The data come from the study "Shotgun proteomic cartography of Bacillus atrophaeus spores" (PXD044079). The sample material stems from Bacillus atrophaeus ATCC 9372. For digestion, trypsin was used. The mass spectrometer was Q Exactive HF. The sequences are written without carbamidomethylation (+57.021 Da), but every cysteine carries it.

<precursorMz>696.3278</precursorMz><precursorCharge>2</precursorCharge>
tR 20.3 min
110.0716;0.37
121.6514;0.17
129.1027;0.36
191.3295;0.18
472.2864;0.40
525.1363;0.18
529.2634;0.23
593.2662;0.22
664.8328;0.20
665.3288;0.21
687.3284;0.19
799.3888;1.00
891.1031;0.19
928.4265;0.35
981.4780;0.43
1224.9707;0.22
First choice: M(+15.99)STKEPDDTPVR (90%)
PTMs: oxidation on M1
Elemental formula: C56H94N16O23S
Precursor mass error: +0.9 ppm
Cleavages seen: 3 of 11
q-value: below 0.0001
From protein: DEAD-box ATP-dependent RNA helicase CshA (cshA, A0ABM5M4I0)
Position in protein: 422-433
Organism: Bacillus atrophaeus
Observed mass: 1390.641 Da
Order taken from the database: M1-K4, P6-D8, T9-R12
Assignments: 472.2864: y4, 799.3888: y7, 928.4265: y8, 593.2662: b5, 529.2634: b5-CH4SO, 687.3284: p-H2O 2+